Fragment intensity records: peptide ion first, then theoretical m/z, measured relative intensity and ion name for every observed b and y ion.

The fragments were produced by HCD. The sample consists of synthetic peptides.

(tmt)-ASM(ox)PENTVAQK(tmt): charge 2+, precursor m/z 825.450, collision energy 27
- 301.207 ... 40 (b1)
- 376.276 ... 51 (y1)
- 388.239 ... 32 (b2)
- 504.334 ... 38 (y2)
- 535.275 ... 84 (b3)
- 558.317 ... 13 (y8 2+)
- 575.371 ... 45 (y3)
- 674.440 ... 18 (y4)
- 761.370 ... 16 (b5)
- 775.488 ... 14 (y5)
- 889.530 ... 23 (y6)
- 1075.529 ... 23 (b8)
- 1115.626 ... 100 (y8)
- 1146.566 ... 16 (b9)
- 1349.693 ... 13 (y10)

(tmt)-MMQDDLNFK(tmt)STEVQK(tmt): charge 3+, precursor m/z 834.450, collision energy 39
- 361.211 ... 92 (b1)
- 376.276 ... 77 (y1)
- 492.251 ... 44 (b2)
- 504.334 ... 58 (y2)
- 603.403 ... 41 (y3)
- 620.310 ... 22 (b3)
- 639.395 ... 11 (y7 2+)
- 712.929 ... 21 (y8 2+)
- 732.445 ... 31 (y4)
- 735.337 ... 51 (b4)
- 769.951 ... 14 (y9 2+)
- 791.412 ... 21 (b9 2+)
- 826.493 ... 31 (y10 2+)
- 833.493 ... 26 (y5)
- 850.364 ... 100 (b5)
- 884.006 ... 18 (y11 2+)
- 885.452 ... 6 (b11 2+)
- 920.525 ... 45 (y6)
- 941.520 ... 7 (y12 2+)
- 949.973 ... 18 (b12 2+)
- 963.448 ... 20 (b6)
- 999.507 ... 6 (b13 2+)
- 1063.537 ... 8 (b14 2+)
- 1071.069 ... 9 (y14 2+)
- 1077.491 ... 25 (b7)
- 1224.559 ... 10 (b8)

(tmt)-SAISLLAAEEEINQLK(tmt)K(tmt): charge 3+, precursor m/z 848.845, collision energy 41
- 317.202 ... 51 (b1)
- 367.270 ... 3 (y2 2+)
- 376.276 ... 61 (y1)
- 388.239 ... 100 (b2)
- 423.812 ... 9 (y3 2+)
- 487.842 ... 10 (y4 2+)
- 501.323 ... 66 (b3)
- 544.863 ... 19 (y5 2+)
- 588.355 ... 96 (b4)
- 601.405 ... 15 (y6 2+)
- 665.927 ... 8 (y7 2+)
- 701.440 ... 88 (b5)
- 730.448 ... 6 (y8 2+)
- 733.534 ... 32 (y2)
- 794.969 ... 3 (y9 2+)
- 814.524 ... 57 (b6)
- 830.488 ... 5 (y10 2+)
- 846.618 ... 18 (y3)
- 866.006 ... 3 (y11 2+)
- 885.561 ... 40 (b7)
- 922.548 ... 3 (y12 2+)
- 956.598 ... 16 (b8)
- 974.676 ... 9 (y4)
- 1022.606 ... 2 (y14 2+)
- 1085.640 ... 12 (b9)
- 1088.719 ... 16 (y5)
- 1201.803 ... 5 (y6)
- 1214.683 ... 6 (b10)
- 1330.846 ... 3 (y7)
- 1343.726 ... 6 (b11)
- 1456.810 ... 2 (b12)
- 1459.888 ... 2 (y8)
- 1588.931 ... 2 (y9)

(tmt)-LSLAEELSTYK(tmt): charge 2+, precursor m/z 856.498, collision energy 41
- 343.254 ... 73 (b1)
- 376.276 ... 62 (y1)
- 430.286 ... 100 (b2)
- 539.339 ... 40 (y2)
- 543.370 ... 54 (b3)
- 614.407 ... 47 (b4)
- 640.387 ... 26 (y3)
- 727.419 ... 35 (y4)
- 743.450 ... 51 (b5)
- 840.503 ... 18 (y5)
- 872.493 ... 56 (b6)
- 969.545 ... 10 (y6)
- 985.577 ... 17 (b7)
- 1072.609 ... 9 (b8)
- 1098.588 ... 7 (y7)
- 1169.625 ... 8 (y8)
- 1173.656 ... 2 (b9)
- 1282.709 ... 3 (y9)
- 1369.741 ... 6 (y10)

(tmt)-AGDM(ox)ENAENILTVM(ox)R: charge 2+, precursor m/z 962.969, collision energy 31
- 175.119 ... 29 (y1)
- 301.207 ... 24 (b1)
- 473.256 ... 100 (b3)
- 635.354 ... 12 (y5)
- 749.334 ... 6 (b5)
- 862.482 ... 12 (y7)
- 1063.456 ... 12 (b8)
- 1177.499 ... 12 (b9)
- 1290.583 ... 12 (b10)
- 1403.667 ... 12 (b11)
- 1452.682 ... 12 (y12)

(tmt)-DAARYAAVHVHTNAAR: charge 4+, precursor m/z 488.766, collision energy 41
- 175.119 ... 45 (y1)
- 246.156 ... 6 (y2)
- 317.193 ... 10 (y3)
- 322.190 ... 13 (b4 2+)
- 335.175 ... 31 (y6 2+)
- 345.197 ... 19 (b1)
- 384.709 ... 3 (y7 2+)
- 395.551 ... 5 (b9 3+)
- 403.722 ... 3 (b5 2+)
- 416.234 ... 12 (b2)
- 431.236 ... 38 (y4)
- 439.240 ... 15 (b6 2+)
- 453.239 ... 5 (y8 2+)
- 474.260 ... 10 (b11 3+)
- 474.759 ... 90 (b7 2+)
- 487.271 ... 10 (b3)
- 489.264 ... 7 (y13 3+)
- 507.942 ... 1 (b12 3+)
- 524.293 ... 100 (b8 2+)
- 532.284 ... 97 (y5)
- 538.291 ... 1 (y10 2+)
- 545.957 ... 3 (b13 3+)
- 569.636 ... 1 (b14 3+)
- 573.810 ... 1 (y11 2+)
- 592.822 ... 76 (b9 2+)
- 593.315 ... 47 (b15 3+)
- 642.357 ... 10 (b10 2+)
- 643.372 ... 3 (b4)
- 669.343 ... 46 (y6)
- 768.411 ... 9 (y7)
- 877.473 ... 2 (b6)
- 889.468 ... 1 (b15 2+)
- 905.470 ... 2 (y8)
- 948.510 ... 14 (b7)
- 1047.578 ... 15 (b8)
- 1184.637 ... 1 (b9)

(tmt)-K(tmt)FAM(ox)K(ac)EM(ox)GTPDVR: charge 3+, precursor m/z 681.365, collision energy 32
- 175.119 ... 7 (y1)
- 274.187 ... 100 (y2)
- 294.218 ... 2 (b1 2+)
- 367.752 ... 2 (b2 2+)
- 403.270 ... 4 (b3 2+)
- 476.788 ... 1 (b4 2+)
- 486.267 ... 3 (y4)
- 561.841 ... 2 (b5 2+)
- 587.428 ... 1 (b1)
- 626.362 ... 4 (b6 2+)
- 644.336 ... 2 (y6)
- 778.914 ... 2 (b9 2+)
- 884.954 ... 5 (b11 2+)

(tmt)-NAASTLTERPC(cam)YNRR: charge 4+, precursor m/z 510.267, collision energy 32
- 175.119 ... 59 (y1)
- 341.175 ... 22 (y7 3+)
- 344.213 ... 21 (b1)
- 415.250 ... 100 (b2)
- 417.872 ... 10 (y9 3+)
- 433.208 ... 13 (y6 2+)
- 455.567 ... 31 (y10 3+)
- 486.287 ... 66 (b3)
- 489.249 ... 42 (y11 3+)
- 511.259 ... 7 (y7 2+)
- 518.260 ... 28 (y12 3+)
- 573.319 ... 77 (b4)
- 575.780 ... 8 (y8 2+)
- 587.325 ... 8 (b9 2+)
- 621.983 ... 25 (b14 3+)
- 626.304 ... 100 (y9 2+)
- 682.846 ... 59 (y10 2+)
- 733.370 ... 36 (y11 2+)
- 768.357 ... 36 (y5)
- 776.886 ... 38 (y12 2+)
- 812.405 ... 10 (y13 2+)
- 847.923 ... 12 (y14 2+)

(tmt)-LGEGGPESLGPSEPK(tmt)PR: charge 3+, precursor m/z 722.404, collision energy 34
- 175.119 ... 10 (y1)
- 272.172 ... 21 (y2)
- 315.218 ... 2 (y3 2+)
- 343.254 ... 32 (b1)
- 363.745 ... 100 (y4 2+)
- 400.276 ... 8 (b2)
- 428.266 ... 6 (y5 2+)
- 520.309 ... 56 (y7 2+)
- 529.318 ... 31 (b3)
- 548.819 ... 70 (y8 2+)
- 586.340 ... 15 (b4)
- 605.361 ... 18 (y9 2+)
- 643.361 ... 66 (b5)
- 648.877 ... 49 (y10 2+)
- 713.399 ... 2 (y11 2+)
- 726.482 ... 48 (y4)
- 740.414 ... 2 (b6)
- 761.925 ... 15 (y12 2+)
- 790.436 ... 8 (y13 2+)
- 818.946 ... 31 (y14 2+)
- 855.525 ... 5 (y5)
- 869.457 ... 35 (b7)
- 883.468 ... 5 (y15 2+)
- 911.978 ... 31 (y16 2+)
- 942.557 ... 7 (y6)
- 947.520 ... 9 (b15 2+)
- 956.489 ... 32 (b8)
- 996.046 ... 9 (b16 2+)
- 1039.610 ... 29 (y7)
- 1069.573 ... 18 (b9)
- 1096.631 ... 48 (y8)
- 1126.594 ... 20 (b10)
- 1209.715 ... 7 (y9)
- 1296.747 ... 5 (y10)
- 1439.722 ... 10 (b13)

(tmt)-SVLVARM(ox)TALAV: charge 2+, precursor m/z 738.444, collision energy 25
- 189.123 ... 3 (y2)
- 302.207 ... 3 (y3)
- 317.202 ... 7 (b1)
- 416.271 ... 10 (b2)
- 529.355 ... 7 (b3)
- 552.326 ... 3 (b8 2+)
- 587.844 ... 13 (b9 2+)
- 628.423 ... 8 (b4)
- 644.386 ... 75 (b10 2+)
- 679.905 ... 100 (b11 2+)
- 699.460 ... 4 (b5)
- 848.466 ... 5 (y8)
- 947.534 ... 7 (y9)
- 1060.618 ... 3 (y10)
- 1159.687 ... 4 (y11)